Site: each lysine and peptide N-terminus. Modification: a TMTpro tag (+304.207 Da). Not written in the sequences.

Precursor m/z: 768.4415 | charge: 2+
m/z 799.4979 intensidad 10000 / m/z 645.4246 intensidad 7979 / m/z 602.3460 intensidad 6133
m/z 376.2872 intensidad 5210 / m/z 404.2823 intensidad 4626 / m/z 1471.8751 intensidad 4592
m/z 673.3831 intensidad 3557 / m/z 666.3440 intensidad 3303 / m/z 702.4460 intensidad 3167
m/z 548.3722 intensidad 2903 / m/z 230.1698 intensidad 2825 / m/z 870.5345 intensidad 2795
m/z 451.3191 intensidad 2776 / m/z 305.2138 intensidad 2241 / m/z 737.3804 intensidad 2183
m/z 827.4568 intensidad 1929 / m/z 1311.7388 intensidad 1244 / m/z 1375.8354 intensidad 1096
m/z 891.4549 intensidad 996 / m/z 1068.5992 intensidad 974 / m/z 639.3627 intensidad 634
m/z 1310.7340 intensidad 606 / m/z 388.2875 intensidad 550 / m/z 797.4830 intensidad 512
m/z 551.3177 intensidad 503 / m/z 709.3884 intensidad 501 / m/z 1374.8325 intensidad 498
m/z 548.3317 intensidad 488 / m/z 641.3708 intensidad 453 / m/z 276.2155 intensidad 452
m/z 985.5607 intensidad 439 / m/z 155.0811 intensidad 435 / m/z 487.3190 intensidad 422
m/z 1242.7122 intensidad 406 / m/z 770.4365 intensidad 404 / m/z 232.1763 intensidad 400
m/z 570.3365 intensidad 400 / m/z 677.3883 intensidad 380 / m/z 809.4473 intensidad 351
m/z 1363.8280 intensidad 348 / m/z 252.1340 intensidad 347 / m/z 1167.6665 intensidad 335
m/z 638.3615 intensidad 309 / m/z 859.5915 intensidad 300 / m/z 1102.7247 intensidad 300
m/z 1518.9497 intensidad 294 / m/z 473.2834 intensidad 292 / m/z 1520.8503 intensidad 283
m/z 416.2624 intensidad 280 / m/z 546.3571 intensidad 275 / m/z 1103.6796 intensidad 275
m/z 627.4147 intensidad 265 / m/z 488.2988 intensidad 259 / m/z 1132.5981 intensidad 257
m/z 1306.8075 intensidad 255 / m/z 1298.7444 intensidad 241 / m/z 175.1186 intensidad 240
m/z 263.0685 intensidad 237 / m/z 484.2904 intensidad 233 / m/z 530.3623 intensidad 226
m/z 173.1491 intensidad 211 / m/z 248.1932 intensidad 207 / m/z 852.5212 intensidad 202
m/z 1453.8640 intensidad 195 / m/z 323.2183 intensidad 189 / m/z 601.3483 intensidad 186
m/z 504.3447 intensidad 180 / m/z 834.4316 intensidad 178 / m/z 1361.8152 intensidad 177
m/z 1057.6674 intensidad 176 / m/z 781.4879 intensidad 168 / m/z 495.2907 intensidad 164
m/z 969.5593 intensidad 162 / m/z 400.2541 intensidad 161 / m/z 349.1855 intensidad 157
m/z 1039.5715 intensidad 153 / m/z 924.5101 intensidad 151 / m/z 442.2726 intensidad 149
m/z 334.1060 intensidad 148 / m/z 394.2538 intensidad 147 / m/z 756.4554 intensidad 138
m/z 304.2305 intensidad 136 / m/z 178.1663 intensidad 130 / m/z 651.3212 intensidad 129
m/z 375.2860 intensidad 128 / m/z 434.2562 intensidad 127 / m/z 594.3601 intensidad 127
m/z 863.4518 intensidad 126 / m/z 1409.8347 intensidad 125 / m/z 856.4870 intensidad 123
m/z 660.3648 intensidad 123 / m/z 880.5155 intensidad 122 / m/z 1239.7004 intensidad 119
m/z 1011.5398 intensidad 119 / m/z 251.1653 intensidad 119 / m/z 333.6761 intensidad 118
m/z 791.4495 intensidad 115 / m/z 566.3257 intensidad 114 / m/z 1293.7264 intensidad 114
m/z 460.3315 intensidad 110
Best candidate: VM[+15.9949]DAPGPPK
How sure: 99%
Other contenders: n/a
PTMs: oxidation on M2; Calculated monoisotopic mass: 1534.8674 Da; Mass error: +0.7 ppm; Cleavages seen: 8 of 8; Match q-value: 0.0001; Protein: Titin (Ttn, A2ASS6); Protein positions: 17697-17705; Precursor neutral mass: 1534.868 Da; Order taken from the database: none
Peak assignments:
- 451.3191: y1
- 548.3722: y2
- 645.4246: y3
- 702.4460: y4
- 799.4979: y5
- 400.2541: y5 2+
- 870.5345: y6
- 985.5607: y7
- 1132.5981: y8
- 404.2823: b1
- 551.3177: b2
- 666.3440: b3
- 737.3804: b4
- 834.4316: b5
- 891.4549: b6
- 530.3623: y2-H2O
- 627.4147: y3-H2O
- 1068.5992: y8-CH4SO
- 487.3190: b2-CH4SO
- 602.3460: b3-CH4SO
- 673.3831: b4-CH4SO
- 770.4365: b5-CH4SO
- 827.4568: b6-CH4SO
- 924.5101: b7-CH4SO
- 376.2872: a1
- 709.3884: a4
- 155.0811: int. PG
- 252.1340: int. PGP
- 263.0685: int. M[+15.9949]D
- 334.1060: int. M[+15.9949]DA
- 349.1855: int. PGPP
- 305.2138: cleaved tag

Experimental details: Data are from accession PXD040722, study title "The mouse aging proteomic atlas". Species sampled: Mus musculus. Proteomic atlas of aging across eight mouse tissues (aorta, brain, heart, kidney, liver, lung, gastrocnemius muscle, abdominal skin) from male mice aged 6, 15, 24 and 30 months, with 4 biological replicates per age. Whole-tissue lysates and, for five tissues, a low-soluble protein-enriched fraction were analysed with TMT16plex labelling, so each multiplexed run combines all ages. Protein digestion was performed with trypsin. MS/MS acquired on Orbitrap Fusion Lumos.